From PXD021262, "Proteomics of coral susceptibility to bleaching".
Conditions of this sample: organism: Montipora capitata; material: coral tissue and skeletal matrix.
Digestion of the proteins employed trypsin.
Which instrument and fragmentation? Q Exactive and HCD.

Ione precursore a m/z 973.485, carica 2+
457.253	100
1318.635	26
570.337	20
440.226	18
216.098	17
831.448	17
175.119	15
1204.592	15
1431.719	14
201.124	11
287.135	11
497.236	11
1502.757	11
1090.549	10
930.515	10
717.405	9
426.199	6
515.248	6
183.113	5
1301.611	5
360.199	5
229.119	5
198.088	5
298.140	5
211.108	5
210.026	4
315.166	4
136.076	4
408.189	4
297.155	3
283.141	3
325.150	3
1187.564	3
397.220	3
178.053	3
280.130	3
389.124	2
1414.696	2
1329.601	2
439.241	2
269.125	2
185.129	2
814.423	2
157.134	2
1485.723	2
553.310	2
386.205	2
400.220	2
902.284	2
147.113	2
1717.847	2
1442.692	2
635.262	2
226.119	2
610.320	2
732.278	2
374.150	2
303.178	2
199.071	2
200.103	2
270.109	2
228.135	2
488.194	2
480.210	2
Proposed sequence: EVSQALNNC[Carbamidomethyl]VNFLPGQR (0.99)
Formula: C82H132N26O27S; Intensity explained: 90%; Precursor neutral mass: 1944.955 Da
Explained peaks:
457.253	100 <y4>
1318.635	26 <y11>
570.337	20 <y5>
440.226	18 <y4-NH3>
216.098	17 <internal SQ>
831.448	17 <y7>
175.119	15 <y1>
1204.592	15 <y10>
1431.719	14 <y12>
201.124	11 <a2>
287.135	11 <internal SQA>
497.236	11 <b5-H2O>
1502.757	11 <y13>
1090.549	10 <y9>
930.515	10 <y8>
717.405	9 <y6>
426.199	6 <b4-H2O>
515.248	6 <b5>
183.113	5 <?>
1301.611	5 <y11-NH3>
360.199	5 <y3>
229.119	5 <b2>
198.088	5 <internal SQ-H2O>
298.140	5 <b3-H2O>
211.108	5 <b2-H2O>
210.026	4 <?>
315.166	4 <internal VSQ>
136.076	4 <?>
408.189	4 <?>
297.155	3 <internal VSQ-H2O>
283.141	3 <internal PGQ>
325.150	3 <?>
1187.564	3 <y10-NH3>
397.220	3 <?>
178.053	3 <?>
280.130	3 <?>
389.124	2 <internal NNC[Carbamidomethyl]>
1414.696	2 <y12-NH3>
1329.601	2 <?>
439.241	2 <y4-H2O>
269.125	2 <internal SQA-H2O>
185.129	2 <internal AL>
814.423	2 <y7-NH3>
157.134	2 <internal AL-CO>
1485.723	2 <y13-NH3>
553.310	2 <y5-NH3>
386.205	2 <internal VSQA>
400.220	2 <internal SQAL>
902.284	2 <?>
147.113	2 <?>
1717.847	2 <y15>
1442.692	2 <?>
635.262	2 <?>
226.119	2 <?>
610.320	2 <b6-H2O>
732.278	2 <?>
374.150	2 <internal NC[Carbamidomethyl]V>
303.178	2 <y2>
199.071	2 <?>
200.103	2 <internal QA>
270.109	2 <?>
228.135	2 <internal LN>
488.194	2 <internal NNC[Carbamidomethyl]V>
480.210	2 <?>